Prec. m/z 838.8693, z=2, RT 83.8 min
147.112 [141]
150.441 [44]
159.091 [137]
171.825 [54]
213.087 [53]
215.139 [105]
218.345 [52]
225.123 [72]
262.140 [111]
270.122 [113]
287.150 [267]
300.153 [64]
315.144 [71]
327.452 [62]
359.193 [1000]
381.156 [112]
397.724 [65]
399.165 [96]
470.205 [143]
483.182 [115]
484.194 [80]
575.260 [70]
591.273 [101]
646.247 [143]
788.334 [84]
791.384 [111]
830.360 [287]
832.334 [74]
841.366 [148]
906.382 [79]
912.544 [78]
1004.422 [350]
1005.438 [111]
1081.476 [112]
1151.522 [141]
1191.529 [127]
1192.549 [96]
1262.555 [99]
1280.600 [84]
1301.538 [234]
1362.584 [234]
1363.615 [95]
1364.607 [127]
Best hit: QWTAWYHETDPDK (0.99)
Modifications: none
Theoretical neutral mass: 1675.7267 Da
Precursor error: -1.6 ppm
Measured neutral mass: 1675.724 Da
Order not fixed by the main ion series: Q1-W2, T3-W5, H7-E8, T9-D10
Annotation:
y(1)	147.112
immonium W	159.091
internal DP	213.087
y(2)	262.140
a(2)	287.150
b(2)	315.144
y(3)	359.193
b(3)-NH3	399.165
b(4)-NH3	470.205
internal HETD	483.182
y(5)	575.260
prec-NH3(2+)	830.360
y(7)	841.366
y(8)	1004.422
b(10)-NH3	1301.538
y(11)	1362.584

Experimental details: Conditions of this sample: organism: Bdellovibrio bacteriovorus; material: cells; extract: whole cell extract; method: Q Exactive, HCD, 120 min gradient. Protein digestion was performed with trypsin. Ions fragmented via HCD.